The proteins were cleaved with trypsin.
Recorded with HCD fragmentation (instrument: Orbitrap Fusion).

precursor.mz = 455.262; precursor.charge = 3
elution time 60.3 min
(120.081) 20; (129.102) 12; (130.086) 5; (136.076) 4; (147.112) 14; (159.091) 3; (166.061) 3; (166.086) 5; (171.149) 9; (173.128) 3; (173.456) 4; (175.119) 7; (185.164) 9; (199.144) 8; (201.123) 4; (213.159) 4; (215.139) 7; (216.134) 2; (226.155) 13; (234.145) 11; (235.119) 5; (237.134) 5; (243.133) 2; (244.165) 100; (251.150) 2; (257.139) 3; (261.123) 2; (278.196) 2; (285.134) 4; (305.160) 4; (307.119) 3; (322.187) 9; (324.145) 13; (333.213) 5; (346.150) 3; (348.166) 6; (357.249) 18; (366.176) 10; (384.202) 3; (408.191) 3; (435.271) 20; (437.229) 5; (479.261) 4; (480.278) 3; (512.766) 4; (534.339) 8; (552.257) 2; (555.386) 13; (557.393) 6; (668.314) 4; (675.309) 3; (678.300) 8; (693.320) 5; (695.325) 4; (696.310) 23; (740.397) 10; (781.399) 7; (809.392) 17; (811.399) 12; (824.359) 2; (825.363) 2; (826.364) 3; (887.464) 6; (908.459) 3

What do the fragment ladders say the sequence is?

Taking the precursor at m/z 455.262 with its charge of 3+, we get a neutral mass of 1362.764 Da.

For the y series, read from the C-terminus and start from water plus a proton (19.018):
y1 147.112: +128.094 = K
y2 244.165: +97.053 = P
y3 357.249: +113.084 = L/I
y5 555.386: +198.137 = a gap consistent with V + V
From the final y ion to the full peptide (MH+): 808.39 = a gap, not read here

b series (read from the N-terminus; start 1.007, a proton):
b2 324.145: +323.138 = a gap consistent with H + W
b3 437.229: +113.084 = L/I
b4 552.257: +115.028 = D
b6 696.310: +144.053 = a gap consistent with G + S
b7 809.392: +113.082 = L/I
b8 908.459: +99.067 = V

Between the cleavages of b 908.459 and y 357.249, by the precursor mass: 99.07 = V

Together the steps give [323.138]LD[144.053]LVVLPK, with each open stretch written as its mass. L stands for leucine or isoleucine, which have the same mass.

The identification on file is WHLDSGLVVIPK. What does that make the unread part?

- WH: calculated 323.138, observed 323.138
- SG: calculated 144.053, observed 144.053
Whole peptide: calculated 1362.766 Da, measured 1362.764.

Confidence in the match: 0.99
Peak assignments: 129.102 is y1-H2O, 130.086 is y1-NH3, 147.112 is y1, 159.091 is immonium W, 171.149 is internal-VV-CO, 185.164 is internal-LV-CO, 199.144 is internal-VV, 213.159 is internal-LV, 226.155 is y2-H2O, 244.165 is y2, 251.150 is internal-HL, 278.196 is y5²⁺, 324.145 is b2, 357.249 is y3, 366.176 is internal-HLD, 437.229 is b3, 552.257 is b4, 555.386 is y5, 668.314 is a6, 678.300 is b6-H2O, 696.310 is b6, 781.399 is a7, 809.392 is b7, 908.459 is b8